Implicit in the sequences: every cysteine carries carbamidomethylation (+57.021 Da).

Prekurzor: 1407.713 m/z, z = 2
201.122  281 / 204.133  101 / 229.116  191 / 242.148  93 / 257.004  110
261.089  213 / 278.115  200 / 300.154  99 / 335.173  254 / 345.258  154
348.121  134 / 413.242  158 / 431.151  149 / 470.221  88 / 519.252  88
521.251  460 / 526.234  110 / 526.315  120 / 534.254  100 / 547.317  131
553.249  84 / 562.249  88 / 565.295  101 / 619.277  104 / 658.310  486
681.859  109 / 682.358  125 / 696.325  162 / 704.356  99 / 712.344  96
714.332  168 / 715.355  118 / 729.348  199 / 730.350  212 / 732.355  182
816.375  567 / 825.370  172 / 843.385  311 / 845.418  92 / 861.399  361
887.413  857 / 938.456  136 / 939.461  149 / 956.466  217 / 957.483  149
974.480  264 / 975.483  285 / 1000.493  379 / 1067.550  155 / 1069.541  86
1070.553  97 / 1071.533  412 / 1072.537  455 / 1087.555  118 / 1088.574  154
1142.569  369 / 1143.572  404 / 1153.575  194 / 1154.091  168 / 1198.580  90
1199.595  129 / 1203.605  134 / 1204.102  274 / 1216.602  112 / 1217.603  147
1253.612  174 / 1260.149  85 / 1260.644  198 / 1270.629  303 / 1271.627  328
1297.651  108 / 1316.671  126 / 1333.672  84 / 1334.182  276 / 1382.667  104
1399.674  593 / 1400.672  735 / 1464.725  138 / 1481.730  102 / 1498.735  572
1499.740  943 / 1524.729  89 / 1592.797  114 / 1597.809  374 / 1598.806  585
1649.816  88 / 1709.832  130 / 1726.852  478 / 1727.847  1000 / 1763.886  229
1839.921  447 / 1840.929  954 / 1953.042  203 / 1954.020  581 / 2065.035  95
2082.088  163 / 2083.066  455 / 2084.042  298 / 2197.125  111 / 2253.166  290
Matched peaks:
204.133 → y2+ +GK
335.173 → y3+ +M
521.251 → y4+ +W
658.310 → y5+ +H
729.348 → y6+ +A
816.375 → y7+ +S
887.413 → y8+ +A
1000.493 → y9+ +I
1071.533 → y10+ +A
1142.569 → y11+ +A
1270.629 → y12+ +Q
1399.674 → y13+ +E
1498.735 → y14+ +V
1597.809 → y15+ +V
1726.852 → y16+ +E
1839.921 → y17+ +I
261.089 → b2+ +ME
348.121 → b3+ +S
562.249 → b5+ +TL
619.277 → b6+ +G
732.355 → b7+ +L
861.399 → b8+ +E
974.480 → b9+ +I
1087.555 → b10+ +I
1216.602 → b11+ +E
1253.612 → y12-NH3+
1481.730 → y14-NH3+
1709.832 → y16-NH3+
2065.035 → y19-NH3+
431.151 → b4-H2O+
843.385 → b8-H2O+
956.466 → b9-H2O+
1069.541 → b10-H2O+
1198.580 → b11-H2O+
1297.651 → b12-H2O+
534.254 → a5+
704.356 → a7+
201.122 → internal-EV-CO
229.116 → internal-EV
300.154 → internal-GLE
730.350 → y6+ iso1
975.483 → b9+ iso1
1070.553 → b10-H2O+ iso1
1072.537 → y10+ iso1
1143.572 → y11+ iso1
1217.603 → b11+ iso1
1271.627 → y12+ iso1
1400.672 → y13+ iso1
1499.740 → y14+ iso1
1598.806 → y15+ iso1
1727.847 → y16+ iso1
1840.929 → y17+ iso1
Possible identities:
  MESTLGLEIIEVVEQAAIASAHWMGK selected as M+1 - strong
PTMs: none; Matched intensity: 68%; Stretches of unproven order: M1-E2, T4-L5, G25-K26

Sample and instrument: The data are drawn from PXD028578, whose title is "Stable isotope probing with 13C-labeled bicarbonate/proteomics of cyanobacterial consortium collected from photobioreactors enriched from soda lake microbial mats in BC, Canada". Experimental condition: organism: cyanobacterial consortium (Candidatus Phormidium alkaliphilum with heterotrophic bacteria); material: cell pellet; treatment: 13C-bicarbonate (2% 13C); setting: stirred photobioreactor, 16:8 h light:dark. Protease used: trypsin. Instrument: Q Exactive, HCD.